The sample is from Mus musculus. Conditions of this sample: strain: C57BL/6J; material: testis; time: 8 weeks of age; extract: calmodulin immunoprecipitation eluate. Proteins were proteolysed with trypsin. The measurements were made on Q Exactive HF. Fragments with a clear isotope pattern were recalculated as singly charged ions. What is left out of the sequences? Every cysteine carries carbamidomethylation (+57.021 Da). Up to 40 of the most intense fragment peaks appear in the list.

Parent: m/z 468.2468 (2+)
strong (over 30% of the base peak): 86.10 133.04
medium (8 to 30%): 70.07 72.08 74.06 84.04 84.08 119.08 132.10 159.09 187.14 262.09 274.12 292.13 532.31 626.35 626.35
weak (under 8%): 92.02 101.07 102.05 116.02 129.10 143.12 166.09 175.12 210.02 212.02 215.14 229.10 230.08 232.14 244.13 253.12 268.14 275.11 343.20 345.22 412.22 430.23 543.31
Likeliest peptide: KDVSLTCL
Confidence: 99%
Modifications: only the fixed ones
Chemical formula: C39H70N10O14S
Calculated monoisotopic mass: 934.4794 Da
Precursor error: -0.3 ppm
Cleavages seen: 6 of 7
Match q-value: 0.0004
Observed mass: 934.479 Da
Residues whose order the peaks leave open: K1-D2
Ion assignments:
y1: 132.10
y2: 292.13
b2: 244.13
b3: 343.20
b4: 430.23
b5: 543.31
y2-H2O: 274.12
b4-H2O: 412.22
b6-H2O: 626.35
internal-LT-CO: 187.14
internal-LT: 215.14
internal-TC: 262.09
imm. V: 72.08
imm. T: 74.06
imm. K-NH3: 84.08
imm. L/I: 86.10
imm. C(cam): 133.04